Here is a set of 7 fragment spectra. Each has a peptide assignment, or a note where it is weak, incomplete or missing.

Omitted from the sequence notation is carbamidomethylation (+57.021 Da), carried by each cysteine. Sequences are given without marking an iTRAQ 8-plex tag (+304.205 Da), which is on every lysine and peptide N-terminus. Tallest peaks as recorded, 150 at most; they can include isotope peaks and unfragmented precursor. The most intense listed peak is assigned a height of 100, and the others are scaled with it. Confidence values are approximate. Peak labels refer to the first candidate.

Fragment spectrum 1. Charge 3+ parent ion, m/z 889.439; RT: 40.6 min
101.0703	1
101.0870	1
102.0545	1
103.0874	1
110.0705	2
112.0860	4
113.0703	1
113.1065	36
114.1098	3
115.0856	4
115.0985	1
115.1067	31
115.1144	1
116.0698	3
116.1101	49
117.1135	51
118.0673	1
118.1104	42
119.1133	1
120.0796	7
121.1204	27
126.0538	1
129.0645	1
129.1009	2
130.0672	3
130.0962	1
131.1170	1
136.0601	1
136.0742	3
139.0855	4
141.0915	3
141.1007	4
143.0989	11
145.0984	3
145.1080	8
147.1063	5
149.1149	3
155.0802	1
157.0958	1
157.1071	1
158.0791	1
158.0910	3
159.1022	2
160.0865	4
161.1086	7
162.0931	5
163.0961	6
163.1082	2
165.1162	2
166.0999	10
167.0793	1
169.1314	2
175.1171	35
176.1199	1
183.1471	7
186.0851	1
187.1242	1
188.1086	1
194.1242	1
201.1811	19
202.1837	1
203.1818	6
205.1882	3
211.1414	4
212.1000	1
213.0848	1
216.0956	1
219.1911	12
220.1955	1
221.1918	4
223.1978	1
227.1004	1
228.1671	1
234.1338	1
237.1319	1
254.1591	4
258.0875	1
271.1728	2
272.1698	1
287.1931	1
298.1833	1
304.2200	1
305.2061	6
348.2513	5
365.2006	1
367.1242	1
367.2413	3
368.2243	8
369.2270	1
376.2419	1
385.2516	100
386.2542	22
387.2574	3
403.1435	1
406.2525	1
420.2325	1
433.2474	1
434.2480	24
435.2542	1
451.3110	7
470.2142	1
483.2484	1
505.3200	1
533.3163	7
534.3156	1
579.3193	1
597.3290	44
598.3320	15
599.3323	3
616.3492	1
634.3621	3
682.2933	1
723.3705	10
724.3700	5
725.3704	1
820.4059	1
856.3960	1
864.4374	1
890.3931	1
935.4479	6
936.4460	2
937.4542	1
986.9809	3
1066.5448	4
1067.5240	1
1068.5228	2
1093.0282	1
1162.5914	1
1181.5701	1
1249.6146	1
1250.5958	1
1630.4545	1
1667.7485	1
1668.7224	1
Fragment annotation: 175.12 = y_1 +R, 385.25 = y_3 +PL, 597.33 = y_5 +PD, 856.40 = y_8 +GSD, 1066.54 = y_10 +PI, 434.25 = b_1 +E, 533.32 = b_2 +V, 634.36 = b_3 +T, 157.11 = y_1-18, 158.09 = y_1-17, 271.17 = y_2-17, 367.24 = y_3-18, 368.22 = y_3-17, 483.25 = y_4-17, 579.32 = y_5-18, 1067.52 = y_20-98^2+, 616.35 = b_3-18, 1162.59 = b_8-17, 406.25 = a_1, 505.32 = a_2, 183.15 = int. PI-28, 211.14 = int. PI, 213.08 = int. DP, 216.10 = int. TN, 254.16 = int. PR, 101.07 = immonium Q, 102.05 = immonium E, 112.09 = immonium R-17, 113.11 = tag reporter, 114.11 = tag reporter, 115.11 = tag reporter, 115.11 = tag reporter, 116.11 = tag reporter, 117.11 = tag reporter, 118.11 = tag reporter, 119.11 = tag reporter, 121.12 = tag reporter, 176.12 = y_1 isotope, 369.23 = y_3-17 isotope, 386.25 = y_3 isotope, 387.26 = y_3 2nd isotope, 435.25 = b_1 isotope, 534.32 = b_2 isotope, 598.33 = y_5 isotope, 599.33 = y_5 2nd isotope
Rank 1: EVTTQTTNS(ph)PRPIGSDPDPLR via the M+1 peak
Certainty: 20%
Runners-up: EVTT(ph)QTTNSPRPIGSDPDPLR via the M+1 peak (20%); EVTT(ph)QTTN(deam)SPRPIGSDPDPLR (15%); EVTTQT(ph)TNSPRPIGSDPDPLR via the M+1 peak (10%)

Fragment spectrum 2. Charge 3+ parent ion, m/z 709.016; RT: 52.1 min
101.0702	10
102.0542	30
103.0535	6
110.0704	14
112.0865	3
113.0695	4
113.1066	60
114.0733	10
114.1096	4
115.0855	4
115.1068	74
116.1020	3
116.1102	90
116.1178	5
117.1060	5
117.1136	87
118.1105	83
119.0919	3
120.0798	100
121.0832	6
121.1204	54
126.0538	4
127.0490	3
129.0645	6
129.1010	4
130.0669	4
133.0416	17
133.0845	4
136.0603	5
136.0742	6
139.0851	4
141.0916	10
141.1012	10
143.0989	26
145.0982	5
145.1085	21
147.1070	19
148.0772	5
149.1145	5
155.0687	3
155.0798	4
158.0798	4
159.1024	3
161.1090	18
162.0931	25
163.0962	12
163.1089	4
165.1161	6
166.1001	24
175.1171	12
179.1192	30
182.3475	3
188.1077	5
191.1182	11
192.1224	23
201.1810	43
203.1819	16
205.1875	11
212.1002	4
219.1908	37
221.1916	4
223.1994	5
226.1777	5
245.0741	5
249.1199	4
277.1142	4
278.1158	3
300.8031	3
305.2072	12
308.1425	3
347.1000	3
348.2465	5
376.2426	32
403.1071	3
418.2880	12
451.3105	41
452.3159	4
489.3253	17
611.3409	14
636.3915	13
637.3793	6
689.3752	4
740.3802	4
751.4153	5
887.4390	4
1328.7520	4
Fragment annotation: 451.31 = y_1 +K, 611.34 = y_2 +C, 740.38 = y_3 +E, 887.44 = y_4 +F, 376.24 = b_1 +A, 489.33 = b_2 +I, 636.39 = b_3 +F, 751.42 = b_4 +N(deam), 348.25 = a_1, 102.05 = immonium E, 133.04 = immonium C(cam), 305.21 = tag ion, 113.11 = tag reporter, 114.11 = tag reporter, 115.11 = tag reporter, 116.10 = tag reporter, 116.11 = tag reporter, 116.12 = tag reporter, 117.11 = tag reporter, 117.11 = tag reporter, 118.11 = tag reporter, 121.12 = tag reporter, 452.32 = y_1 isotope
Rank 1: AIFN(deam)GDDEAFECK
Certainty: 90%
Runners-up: none

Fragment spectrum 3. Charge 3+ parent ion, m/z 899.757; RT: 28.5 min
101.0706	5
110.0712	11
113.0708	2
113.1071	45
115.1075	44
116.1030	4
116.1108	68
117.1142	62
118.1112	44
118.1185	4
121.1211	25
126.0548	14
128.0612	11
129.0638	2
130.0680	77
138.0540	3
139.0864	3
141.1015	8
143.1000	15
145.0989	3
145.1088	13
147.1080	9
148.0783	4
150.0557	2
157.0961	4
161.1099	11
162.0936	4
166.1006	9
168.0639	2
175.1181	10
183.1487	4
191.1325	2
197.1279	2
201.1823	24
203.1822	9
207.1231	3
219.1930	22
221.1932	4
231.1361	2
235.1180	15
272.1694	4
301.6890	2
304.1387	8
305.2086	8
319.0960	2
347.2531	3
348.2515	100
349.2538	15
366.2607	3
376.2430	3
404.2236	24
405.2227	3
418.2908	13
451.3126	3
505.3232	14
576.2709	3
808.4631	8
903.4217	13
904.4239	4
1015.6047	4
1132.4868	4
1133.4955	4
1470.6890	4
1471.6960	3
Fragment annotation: 175.12 = y_1 +R, 404.22 = y_4 +GTA, 576.27 = y_6 +GD, 903.42 = y_10, 1132.49 = y_13 +GGN(deam), 1470.69 = y_16 +PIQ, 418.29 = b_1 +L, 505.32 = b_2 +S, 808.46 = b_5-98, 101.07 = immonium Q, 110.07 = immonium H, 305.21 = tag ion, 113.11 = tag reporter, 115.11 = tag reporter, 116.10 = tag reporter, 116.11 = tag reporter, 117.11 = tag reporter, 118.11 = tag reporter, 118.12 = tag reporter, 121.12 = tag reporter, 405.22 = y_4 isotope, 904.42 = y_10 isotope, 1133.50 = y_13 isotope, 1471.70 = y_16 isotope
Rank 1: LSPHS(ph)PHSPIQGGN(deam)GGNVGDGTAR
Certainty: 90%
Runners-up: none

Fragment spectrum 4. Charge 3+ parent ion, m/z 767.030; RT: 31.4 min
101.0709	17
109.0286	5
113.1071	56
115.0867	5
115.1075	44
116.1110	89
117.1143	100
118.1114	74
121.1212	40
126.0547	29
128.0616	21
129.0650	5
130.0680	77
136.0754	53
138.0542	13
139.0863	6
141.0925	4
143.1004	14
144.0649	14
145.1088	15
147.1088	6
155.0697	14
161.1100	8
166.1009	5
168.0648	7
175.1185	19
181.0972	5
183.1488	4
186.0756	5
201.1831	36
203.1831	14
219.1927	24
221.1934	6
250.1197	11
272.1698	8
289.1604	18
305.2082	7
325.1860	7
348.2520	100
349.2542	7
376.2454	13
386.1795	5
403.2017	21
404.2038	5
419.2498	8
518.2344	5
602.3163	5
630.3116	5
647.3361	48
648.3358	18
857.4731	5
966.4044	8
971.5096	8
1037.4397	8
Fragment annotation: 175.12 = y_1 +R, 289.16 = y_2 +N, 403.20 = y_3 +N, 518.23 = y_4 +N(deam), 966.40 = y_8, 1037.44 = y_9 +A, 419.25 = b_1 +N, 647.34 = b_3 +NN, 857.47 = b_5 +PL, 971.51 = b_6 +N, 386.18 = y_3-17, 630.31 = b_3-17, 325.19 = int. NPL, 101.07 = immonium Q, 136.08 = immonium Y, 305.21 = tag ion, 113.11 = tag reporter, 115.11 = tag reporter, 116.11 = tag reporter, 117.11 = tag reporter, 118.11 = tag reporter, 121.12 = tag reporter, 404.20 = y_3 isotope, 648.34 = b_3 isotope
Rank 1: NNNPLNYQAGNNYN(deam)NNR
Certainty: 90%
Runners-up: none
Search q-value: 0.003 | Protein: RNA helicase (mahe, Q9W3M7) | Protein positions: 661-677 | Organism: Drosophila melanogaster

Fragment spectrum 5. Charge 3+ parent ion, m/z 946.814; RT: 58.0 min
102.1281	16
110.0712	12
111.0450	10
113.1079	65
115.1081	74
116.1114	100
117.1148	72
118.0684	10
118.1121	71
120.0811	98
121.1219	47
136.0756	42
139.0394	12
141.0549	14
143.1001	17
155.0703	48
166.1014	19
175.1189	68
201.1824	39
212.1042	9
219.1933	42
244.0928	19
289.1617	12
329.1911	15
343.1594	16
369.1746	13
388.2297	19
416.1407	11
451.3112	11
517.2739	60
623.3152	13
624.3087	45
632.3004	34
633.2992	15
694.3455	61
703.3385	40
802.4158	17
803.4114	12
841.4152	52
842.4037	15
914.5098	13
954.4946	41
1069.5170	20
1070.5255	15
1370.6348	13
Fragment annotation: 175.12 = y_1 +R, 289.16 = y_2 +N, 388.23 = y_3 +V, 517.27 = y_4 +E, 632.30 = y_5 +N(deam), 703.34 = y_6 +A, 802.42 = y_7 +V, 623.32 = b_3 +SCA, 694.35 = b_4 +A, 841.42 = b_5 +F, 954.49 = b_6 +I, 1069.52 = b_7 +D, 244.09 = int. DQ, 343.16 = int. LDN, 113.11 = tag reporter, 115.11 = tag reporter, 116.11 = tag reporter, 117.11 = tag reporter, 118.11 = tag reporter, 121.12 = tag reporter, 633.30 = y_5 isotope, 1070.53 = b_7 isotope
Rank 1: SCAAFIDQNGIVLDNLVAN(deam)EVNR via the M+1 peak
Certainty: 90%
Runners-up: none

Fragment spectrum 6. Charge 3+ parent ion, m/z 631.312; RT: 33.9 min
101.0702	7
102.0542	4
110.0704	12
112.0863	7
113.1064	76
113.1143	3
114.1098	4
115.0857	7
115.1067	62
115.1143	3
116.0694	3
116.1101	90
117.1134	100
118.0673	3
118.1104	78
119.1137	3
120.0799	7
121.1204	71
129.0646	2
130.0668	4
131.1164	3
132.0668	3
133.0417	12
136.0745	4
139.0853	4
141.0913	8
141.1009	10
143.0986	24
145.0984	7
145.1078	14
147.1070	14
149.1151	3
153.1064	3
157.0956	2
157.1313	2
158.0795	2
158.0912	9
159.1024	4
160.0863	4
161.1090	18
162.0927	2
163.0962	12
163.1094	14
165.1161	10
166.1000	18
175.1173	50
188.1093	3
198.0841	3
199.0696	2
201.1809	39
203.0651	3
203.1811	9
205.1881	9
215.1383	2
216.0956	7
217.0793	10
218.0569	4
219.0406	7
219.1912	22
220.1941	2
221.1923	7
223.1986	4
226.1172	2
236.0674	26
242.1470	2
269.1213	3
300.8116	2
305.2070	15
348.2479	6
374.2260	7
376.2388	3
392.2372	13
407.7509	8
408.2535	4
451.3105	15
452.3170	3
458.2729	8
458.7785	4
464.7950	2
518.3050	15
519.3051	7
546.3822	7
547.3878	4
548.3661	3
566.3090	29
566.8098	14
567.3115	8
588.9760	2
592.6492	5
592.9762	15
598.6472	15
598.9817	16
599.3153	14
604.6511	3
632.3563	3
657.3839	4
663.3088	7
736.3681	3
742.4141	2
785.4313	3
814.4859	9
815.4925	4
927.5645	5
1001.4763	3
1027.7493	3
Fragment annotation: 175.12 = y_1 +R, 518.31 = y_4 +PFV, 458.27 = y_7^2+ +LQR, 566.31 = y_9^2+ +SE, 392.24 = b_1 +S, 158.09 = y_1-17, 657.38 = y_5-17, 785.43 = y_6-17, 101.07 = immonium Q, 102.05 = immonium E, 112.09 = immonium R-17, 305.21 = tag ion, 113.11 = tag reporter, 113.11 = tag reporter, 114.11 = tag reporter, 115.11 = tag reporter, 115.11 = tag reporter, 116.11 = tag reporter, 117.11 = tag reporter, 118.11 = tag reporter, 119.11 = tag reporter, 121.12 = tag reporter, 458.78 = y_7^2+ isotope, 519.31 = y_4 isotope, 566.81 = y_9^2+ isotope, 567.31 = y_9^2+ 2nd isotope
Rank 1: SS(ph)SNSELQRPFVR via the M+1 peak
Certainty: 15%
Runners-up: SSS(ph)NSELQRPFVR via the M+1 peak (10%); SSSNS(ph)ELQRPFVR via the M+1 peak (5%)
The site of the modification is ambiguous.

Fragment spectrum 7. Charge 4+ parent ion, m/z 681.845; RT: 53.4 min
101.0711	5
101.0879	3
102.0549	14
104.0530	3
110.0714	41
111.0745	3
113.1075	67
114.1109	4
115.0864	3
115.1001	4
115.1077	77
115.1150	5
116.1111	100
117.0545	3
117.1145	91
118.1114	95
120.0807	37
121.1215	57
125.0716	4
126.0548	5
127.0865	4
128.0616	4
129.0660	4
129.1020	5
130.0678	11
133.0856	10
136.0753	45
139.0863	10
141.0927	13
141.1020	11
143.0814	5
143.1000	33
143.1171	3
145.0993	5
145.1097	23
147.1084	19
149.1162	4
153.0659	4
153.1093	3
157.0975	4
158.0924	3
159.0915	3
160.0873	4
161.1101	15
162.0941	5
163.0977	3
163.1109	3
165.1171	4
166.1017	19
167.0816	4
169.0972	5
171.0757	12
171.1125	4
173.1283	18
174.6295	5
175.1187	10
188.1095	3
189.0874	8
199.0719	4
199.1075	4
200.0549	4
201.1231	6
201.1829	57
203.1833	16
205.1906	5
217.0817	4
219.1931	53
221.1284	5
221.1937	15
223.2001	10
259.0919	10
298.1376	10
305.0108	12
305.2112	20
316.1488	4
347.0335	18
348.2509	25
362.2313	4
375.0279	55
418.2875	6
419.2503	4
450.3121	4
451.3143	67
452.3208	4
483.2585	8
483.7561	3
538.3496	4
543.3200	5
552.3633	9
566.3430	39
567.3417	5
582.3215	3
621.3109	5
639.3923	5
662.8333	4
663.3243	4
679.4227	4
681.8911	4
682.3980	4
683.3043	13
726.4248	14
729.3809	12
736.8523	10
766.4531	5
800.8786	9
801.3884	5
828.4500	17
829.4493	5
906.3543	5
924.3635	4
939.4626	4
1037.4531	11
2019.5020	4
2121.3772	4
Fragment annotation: 451.31 = y_1 +K, 566.34 = y_2 +D, 679.42 = y_3 +I, 766.45 = y_4 +S, 362.23 = b_1 +G, 582.32 = b_3 +YG, 729.38 = b_4 +F, 828.45 = b_5 +V, 483.26 = b_6^2+ +H, 621.31 = b_8^2+ +FE, 800.88 = b_11^2+ +TEE, 939.46 = y_14-18^2+, 662.83 = b_9-18^2+, 298.14 = int. SID-18, 316.15 = int. SID, 102.05 = immonium E, 110.07 = immonium H, 136.08 = immonium Y, 305.21 = tag ion, 113.11 = tag reporter, 114.11 = tag reporter, 115.11 = tag reporter, 115.12 = tag reporter, 116.11 = tag reporter, 117.11 = tag reporter, 118.11 = tag reporter, 121.12 = tag reporter, 111.07 = immonium H isotope, 452.32 = y_1 isotope, 483.76 = b_6^2+ isotope, 567.34 = y_2 isotope, 829.45 = b_5 isotope
Rank 1: GYGFVHFETEEAANTSIDK via the M+1 peak
Certainty: 60%
Runners-up: GYGFVHFETEEAAN(deam)TSIDK (40%)
The 1 Da shift has two readings: isotope or deamidation.
Protein: Polyadenylate-binding protein (pAbp, P21187) | Protein positions: 131-149 | Organism: Drosophila melanogaster

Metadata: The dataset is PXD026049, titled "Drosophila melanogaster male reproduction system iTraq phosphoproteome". The specimen is from Drosophila melanogaster. The study asks how Wolbachia (wMel) infection changes the phosphoproteome of the male reproductive system of Drosophila melanogaster, in relation to spermatogenesis. Male reproductive systems from Wolbachia-infected flies and uninfected (Wolbachia-free) flies were compared in three biological replicates each using iTRAQ labelling and phosphopeptide enrichment. Sample details: material: male reproductive system (testis, accessory gland, ejaculatory duct, ejaculatory bulb); extract: TiO2 phosphopeptide enrichment; mixed conditions: Wolbachia wMel-infected and uninfected males, 3 replicates each. For digestion, trypsin was used. Mass spectrometer Q Exactive HF, fragmentation HCD.